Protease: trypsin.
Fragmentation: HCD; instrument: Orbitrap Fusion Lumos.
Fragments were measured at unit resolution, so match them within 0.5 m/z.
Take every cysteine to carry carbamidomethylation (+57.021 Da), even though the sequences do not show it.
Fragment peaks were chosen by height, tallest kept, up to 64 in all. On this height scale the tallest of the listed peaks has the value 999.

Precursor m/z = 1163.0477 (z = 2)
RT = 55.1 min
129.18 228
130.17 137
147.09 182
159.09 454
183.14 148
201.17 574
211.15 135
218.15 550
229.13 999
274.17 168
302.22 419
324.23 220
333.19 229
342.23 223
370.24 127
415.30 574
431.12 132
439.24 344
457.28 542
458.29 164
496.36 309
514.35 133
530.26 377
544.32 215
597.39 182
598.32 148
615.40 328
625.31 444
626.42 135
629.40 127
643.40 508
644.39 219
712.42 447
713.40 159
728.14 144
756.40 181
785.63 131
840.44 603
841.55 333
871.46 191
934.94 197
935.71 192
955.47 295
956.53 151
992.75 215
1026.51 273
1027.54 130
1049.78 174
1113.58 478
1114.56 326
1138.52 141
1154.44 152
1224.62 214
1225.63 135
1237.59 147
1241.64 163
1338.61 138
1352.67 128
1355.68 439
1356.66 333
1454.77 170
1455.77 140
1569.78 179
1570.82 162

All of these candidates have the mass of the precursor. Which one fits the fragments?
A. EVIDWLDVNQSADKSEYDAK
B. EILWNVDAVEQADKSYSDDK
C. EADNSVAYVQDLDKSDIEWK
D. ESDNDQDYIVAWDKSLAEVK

EVIDWLDVNQSADKSEYDAK (A). Matched b and y ions stand at 24 for A, 6 for B, 3 for C and 2 for D.

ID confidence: 99%
Marked peaks: 229.13 b2 | 840.44 y7 | 201.17 a2 | 218.15 y2 | 457.28 b4 | 643.40 b5 | 1113.58 y10 | 159.09 imm(W) | 712.42 y6 | 625.31 y5 | 1355.68 y12 | 439.24 b4-H2O | 841.55 y7 M+1 | 1356.66 y12 M+1 | 615.40 a5 | 1114.56 y10 M+1 | 496.36 y4 | 955.47 y8 | 1026.51 y9 | 333.19 y3 | 129.18 y1-H2O | 342.23 b3 | 324.23 b3-H2O | 644.39 b5 M+1 | 992.75 y17++ | 1224.62 y11-NH3 | 934.94 y16++ | 871.46 b7 | 147.09 y1 | 756.40 b6 | 1569.78 y14 | 1454.77 y13 | 458.29 b4 M+1 | 1241.64 y11 | 1570.82 y14 M+1 | 713.40 y6 M+1 | 956.53 y8 M+1 | 728.14 y13++ | 1455.77 y13 M+1 | 1338.61 y12-NH3 | 211.15 b2-H2O | 626.42 y5 M+1 | 1225.63 y11-NH3 M+1 | 785.63 y14++ | 1027.54 y9 M+1 | 1352.67 b12-H2O